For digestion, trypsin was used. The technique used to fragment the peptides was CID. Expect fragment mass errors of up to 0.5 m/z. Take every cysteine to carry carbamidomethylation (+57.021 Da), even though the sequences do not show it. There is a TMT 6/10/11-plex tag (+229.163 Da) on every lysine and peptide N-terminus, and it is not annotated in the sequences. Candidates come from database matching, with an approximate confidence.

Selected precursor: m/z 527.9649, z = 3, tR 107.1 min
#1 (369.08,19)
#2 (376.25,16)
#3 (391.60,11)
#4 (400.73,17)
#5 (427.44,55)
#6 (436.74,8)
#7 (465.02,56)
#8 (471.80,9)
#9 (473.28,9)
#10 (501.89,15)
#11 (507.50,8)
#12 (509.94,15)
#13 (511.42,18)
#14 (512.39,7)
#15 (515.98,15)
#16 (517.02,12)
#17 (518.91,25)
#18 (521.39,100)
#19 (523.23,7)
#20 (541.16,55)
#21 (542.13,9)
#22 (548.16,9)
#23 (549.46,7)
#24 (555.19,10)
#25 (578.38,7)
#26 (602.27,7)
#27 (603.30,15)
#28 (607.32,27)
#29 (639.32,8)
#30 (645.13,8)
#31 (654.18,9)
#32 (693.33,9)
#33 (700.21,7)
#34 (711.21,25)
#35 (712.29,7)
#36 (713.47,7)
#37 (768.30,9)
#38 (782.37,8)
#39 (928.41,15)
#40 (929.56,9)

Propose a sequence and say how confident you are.
- LEQLSAGLDGPPR - secure, 99%

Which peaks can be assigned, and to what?
521.39 b8²⁺
465.02 b7²⁺
427.44 b6-H2O²⁺
541.16 y5
607.32 b10²⁺
711.21 y7
369.08 y3
928.41 b7
391.60 y8²⁺
929.56 b7 isotope
654.18 y6
542.13 y5 isotope
782.37 y8 or b5-H2O
523.23 y5-H2O
713.47 b4
712.29 y7 isotope

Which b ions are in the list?
b4, b7, b8 and b10.

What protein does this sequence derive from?
Adenylyl cyclase-associated protein 2 (Cap2, Q9CYT6, Mus musculus), residues 18 to 30.

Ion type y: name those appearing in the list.
y3, y5, y6, y7 and y8.

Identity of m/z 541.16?
m/z 541.16 is y5: the last 5 residues (DGPPR), charge 1+.